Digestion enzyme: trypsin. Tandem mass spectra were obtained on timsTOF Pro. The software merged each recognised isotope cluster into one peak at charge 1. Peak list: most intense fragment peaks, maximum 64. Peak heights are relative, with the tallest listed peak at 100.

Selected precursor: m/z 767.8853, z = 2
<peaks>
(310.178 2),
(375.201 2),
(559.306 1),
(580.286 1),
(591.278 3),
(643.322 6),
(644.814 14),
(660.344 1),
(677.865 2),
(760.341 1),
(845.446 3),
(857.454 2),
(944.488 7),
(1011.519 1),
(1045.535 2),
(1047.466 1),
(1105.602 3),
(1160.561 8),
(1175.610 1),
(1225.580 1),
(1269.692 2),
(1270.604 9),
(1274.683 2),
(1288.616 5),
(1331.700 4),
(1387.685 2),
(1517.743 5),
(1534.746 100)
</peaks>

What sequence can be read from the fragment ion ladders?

The precursor at m/z 767.8853 with charge 2+ has a neutral mass of 1533.756 Da.

From a start of water plus a proton (19.018), the y ions read from the C-terminal end:
y2 310.178: +291.160 = a gap consistent with K + Y
y4 643.322: +333.144 = a gap consistent with F + W
y(n) 857.454: +214.132 = a gap consistent with L/I + T
y(n) 944.488: +87.034 = S
y(n) 1045.535: +101.047 = T
y(n) 1160.561: +115.026 = D
y(n) 1288.616: +128.055 = Q
y(n) 1387.685: +99.069 = V
MH+ - last y ion: 147.08 = F

b ladder from the N-terminus, baseline proton = 1.007:
b(n) 375.201: +374.194 = a gap that this step does not resolve
b(n) 591.278: +216.077 = a gap consistent with D + T, or E + S
b(n) 1225.580: +634.302 = a gap that this step does not resolve
Step from the final b ion to the whole peptide (MH+ - H2O): 291.17 = a gap consistent with K + Y

So far the sequence reads FVQDTS[214.132][333.144][291.160], with masses in place of the unread parts.

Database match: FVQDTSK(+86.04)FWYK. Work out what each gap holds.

K(+86.04) weighs 214.132, for the gap of 214.132.
FW weighs 333.148, for the gap of 333.144.
YK weighs 291.158, for the gap of 291.160.
Whole peptide: calculated 1533.750 Da, measured 1533.756.

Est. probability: 90%
Explained peaks:
  310.178 y2
  375.201 b3
  591.278 b5
  643.322 y4
  644.814 y9++
  857.454 y5
  944.488 y6
  1045.535 y7
  1160.561 y8
  1225.580 b9
  1270.604 y9-H2O
  1288.616 y9
  1387.685 y10
  1534.746 parent